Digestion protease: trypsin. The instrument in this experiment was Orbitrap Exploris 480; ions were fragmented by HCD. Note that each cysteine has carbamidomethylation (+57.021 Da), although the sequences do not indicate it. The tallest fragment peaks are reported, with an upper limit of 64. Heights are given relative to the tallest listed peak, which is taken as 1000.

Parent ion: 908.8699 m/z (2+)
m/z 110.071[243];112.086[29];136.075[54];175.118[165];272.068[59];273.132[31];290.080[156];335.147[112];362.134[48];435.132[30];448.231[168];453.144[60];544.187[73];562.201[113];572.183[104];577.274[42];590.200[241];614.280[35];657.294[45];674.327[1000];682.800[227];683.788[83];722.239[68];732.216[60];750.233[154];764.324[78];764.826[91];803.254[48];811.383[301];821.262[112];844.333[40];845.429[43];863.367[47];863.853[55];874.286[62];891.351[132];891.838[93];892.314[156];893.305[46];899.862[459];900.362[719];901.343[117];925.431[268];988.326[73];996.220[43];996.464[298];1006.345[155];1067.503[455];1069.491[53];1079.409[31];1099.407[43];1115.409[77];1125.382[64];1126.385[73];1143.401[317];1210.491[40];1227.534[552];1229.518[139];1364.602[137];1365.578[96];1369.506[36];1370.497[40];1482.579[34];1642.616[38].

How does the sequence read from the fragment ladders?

The uncharged mass of the precursor at m/z 908.8699 (2+) is 1815.725 Da.

For the y series, read from the C-terminus and start from water plus a proton (19.018):
y1 175.118: +156.100 = R
y2 335.147: +160.029 = C(+57.02)
y3 448.231: +113.084 = L/I
y4 577.274: +129.043 = E
y5 674.327: +97.053 = P
y6 811.383: +137.056 = H
y7 925.431: +114.048 = N
y8 996.464: +71.033 = A
y9 1067.503: +71.039 = A
y10 1227.534: +160.031 = C(+57.02)
y11 1364.602: +137.068 = H
Beyond the last y ion, up to the whole peptide (MH+): 452.13 = an unresolved gap

Beginning at a proton (1.007), read the b ions from the N-terminus:
b2 290.080: +289.073 = a gap that may be C(+57.02) + E (this step gives no order)
b3 453.144: +163.064 = Y
b4 590.200: +137.056 = H
b5 750.233: +160.033 = C(+57.02)
b6 821.262: +71.029 = A
b7 892.314: +71.052 = A
b8 1006.345: +114.031 = N
b9 1143.401: +137.056 = H
b11 1369.506: +226.105 = a gap that may be E + P (this step gives no order)
b12 1482.579: +113.073 = L/I
b13 1642.616: +160.037 = C(+57.02)
Gap from the last b ion to MH+ - H2O: 156.11 = R

Result: [289.073]YHCAANHPELCR, incomplete where a mass is shown. L is written for L/I.

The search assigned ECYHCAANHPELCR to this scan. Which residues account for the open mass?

Gap 289.073 -> EC(cam) (289.073)
The whole peptide comes to 1815.724 Da, against 1815.725 measured.

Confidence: 99%
Annotated peaks:
| m/z | ion |
|---|---|
| 175.118 | y1 |
| 335.147 | y2 |
| 448.231 | y3 |
| 577.274 | y4 |
| 674.327 | y5 |
| 811.383 | y6 |
| 925.431 | y7 |
| 996.464 | y8 |
| 1067.503 | y9 |
| 1227.534 | y10 |
| 614.280 | y10(2+) |
| 1364.602 | y11 |
| 682.800 | y11(2+) |
| 764.324 | y12(2+) |
| 844.333 | y13(2+) |
| 290.080 | b2 |
| 453.144 | b3 |
| 590.200 | b4 |
| 750.233 | b5 |
| 821.262 | b6 |
| 892.314 | b7 |
| 1006.345 | b8 |
| 1143.401 | b9 |
| 1369.506 | b11 |
| 1482.579 | b12 |
| 1642.616 | b13 |
| 657.294 | y5-NH3 |
| 1210.491 | y10-NH3 |
| 272.068 | b2-H2O |
| 435.132 | b3-H2O |
| 572.183 | b4-H2O |
| 732.216 | b5-H2O |
| 803.254 | b6-H2O |
| 874.286 | b7-H2O |
| 988.326 | b8-H2O |
| 1125.382 | b9-H2O |
| 1126.385 | b9-NH3 |
| 722.239 | a5 |
| 1115.409 | a9 |
| 899.862 | parent-H2O(2+) |
| 900.362 | parent-NH3(2+) |
| 110.071 | immonium H |
| 112.086 | immonium R-NH3 |
| 136.075 | immonium Y |
| 764.826 | y12(2+) isotope |
| 1370.497 | b11 isotope |